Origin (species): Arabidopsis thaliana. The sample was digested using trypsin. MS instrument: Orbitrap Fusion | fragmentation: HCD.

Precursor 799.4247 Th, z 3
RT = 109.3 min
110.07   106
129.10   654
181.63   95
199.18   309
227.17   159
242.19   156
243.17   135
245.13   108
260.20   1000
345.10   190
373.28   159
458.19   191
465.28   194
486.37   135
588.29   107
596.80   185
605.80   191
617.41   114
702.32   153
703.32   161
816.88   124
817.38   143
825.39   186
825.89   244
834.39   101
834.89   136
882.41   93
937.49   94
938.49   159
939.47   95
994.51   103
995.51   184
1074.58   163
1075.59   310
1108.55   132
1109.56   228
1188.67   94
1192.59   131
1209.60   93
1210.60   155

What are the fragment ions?
- y2, 260.20
- y3, 373.28
- y4, 486.37
- y5, 617.41
- y9, 1074.58
- b2, 227.17
- b4, 465.28
- b8, 937.49
- b9, 994.51
- b10, 1108.55
- b11, 1209.60
- y2-H2O, 242.19
- y2-NH3, 243.17
- a2, 199.18
- internal IM, 245.13
- internal DND, 345.10
- internal LDND, 458.19
- immonium H, 110.07

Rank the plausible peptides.
1) IITHPNFNGNTLDNDIMLIKL (confidence 99%)

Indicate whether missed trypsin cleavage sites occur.
1 altogether: after K20.

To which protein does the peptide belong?
Trypsin (P00761, Sus scrofa), residues 78 to 98.

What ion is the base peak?
Peak m/z 260.20 -> y2: the last 2 residues (KL), charge 1+.

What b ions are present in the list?
b2, b4, b8, b9, b10 and b11.